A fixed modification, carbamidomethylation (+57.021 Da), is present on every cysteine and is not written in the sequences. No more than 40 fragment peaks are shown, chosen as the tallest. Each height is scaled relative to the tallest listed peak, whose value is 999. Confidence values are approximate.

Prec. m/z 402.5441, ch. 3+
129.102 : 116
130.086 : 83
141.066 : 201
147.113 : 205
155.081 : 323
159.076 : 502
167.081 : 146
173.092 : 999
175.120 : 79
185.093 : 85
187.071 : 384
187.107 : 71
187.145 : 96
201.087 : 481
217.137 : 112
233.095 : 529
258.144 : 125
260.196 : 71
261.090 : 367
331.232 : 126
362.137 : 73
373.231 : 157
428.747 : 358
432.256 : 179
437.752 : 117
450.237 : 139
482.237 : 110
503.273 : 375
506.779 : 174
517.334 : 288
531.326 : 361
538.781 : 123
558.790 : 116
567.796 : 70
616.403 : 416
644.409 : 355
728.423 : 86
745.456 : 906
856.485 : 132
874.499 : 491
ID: AEMETLVREK, probability 99%
Precursor error: -1.4 ppm
Explained intensity: 66%
Bonds covered: 8 of 9
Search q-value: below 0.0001
Measured neutral mass: 1204.610 Da
Order not shown by the fragments: R8-E9
What each peak is:
- y_1-18, 129.102
- y_1-17, 130.086
- y_1, 147.113
- a_2, 173.092
- b_2, 201.087
- internal EM-28, 233.095
- y_2-18, 258.144
- internal EM, 261.090
- internal MET, 362.137
- y_6^2, 373.231
- y_7-18^2, 428.747
- y_3, 432.256
- y_7^2, 437.752
- y_8^2, 503.273
- y_4, 531.326
- y_9-18^2, 558.790
- y_9^2, 567.796
- y_5, 644.409
- y_6-17, 728.423
- y_6, 745.456
- y_7-18, 856.485
- y_7, 874.499

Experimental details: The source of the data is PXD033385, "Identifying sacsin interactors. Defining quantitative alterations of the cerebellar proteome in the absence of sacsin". The study's record names Homo sapiens and Mus musculus. Experimental condition: strain: C57BL/6; material: cerebellum; genotype: wild type; extract: whole tissue lysate (8 M urea); method: Orbitrap Exploris 480. Enzyme: trypsin. Note that fragmentation was by HCD.